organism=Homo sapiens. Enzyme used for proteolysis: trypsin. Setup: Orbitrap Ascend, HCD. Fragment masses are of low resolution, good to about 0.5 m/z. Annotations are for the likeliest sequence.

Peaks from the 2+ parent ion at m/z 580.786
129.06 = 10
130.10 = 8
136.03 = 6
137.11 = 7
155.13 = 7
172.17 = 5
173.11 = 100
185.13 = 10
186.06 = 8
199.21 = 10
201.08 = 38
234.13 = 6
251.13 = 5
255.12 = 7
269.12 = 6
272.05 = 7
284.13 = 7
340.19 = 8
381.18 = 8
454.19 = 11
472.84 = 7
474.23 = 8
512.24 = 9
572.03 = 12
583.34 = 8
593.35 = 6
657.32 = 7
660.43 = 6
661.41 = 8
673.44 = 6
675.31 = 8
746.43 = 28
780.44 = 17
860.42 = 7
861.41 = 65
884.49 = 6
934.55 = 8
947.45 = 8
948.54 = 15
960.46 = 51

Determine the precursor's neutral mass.
Taking the proton mass 1.00728 off the m/z and then multiplying by 2 gives 1159.557 Da.

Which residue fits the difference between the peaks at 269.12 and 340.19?
That is a gap of 71.07, so it matches alanine (A) (residue mass 71.04).

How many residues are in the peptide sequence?
The peptide has 10 residues.

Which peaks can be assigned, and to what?
155.13 (y1 +K[+8.0142]), 269.12 (y2 +N), 340.19 (y3 +A), 454.19 (y4 +N), 583.34 (y5 +E), 746.43 (y6 +Y), 861.41 (y7 +D), 960.46 (y8 +V), 201.08 (b2 +SL), 137.11 (y1-H2O), 251.13 (y2-H2O), 173.11 (a2), 572.03 (prec-H2O²⁺), 136.03 (immonium Y)

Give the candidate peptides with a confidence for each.
SLVDYENANK[+8.0142], 99%

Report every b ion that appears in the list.
b2.

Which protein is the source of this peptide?
Sorting nexin-6 (SNX6, Q9UNH7), residues 316 to 325.

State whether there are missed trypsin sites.
None.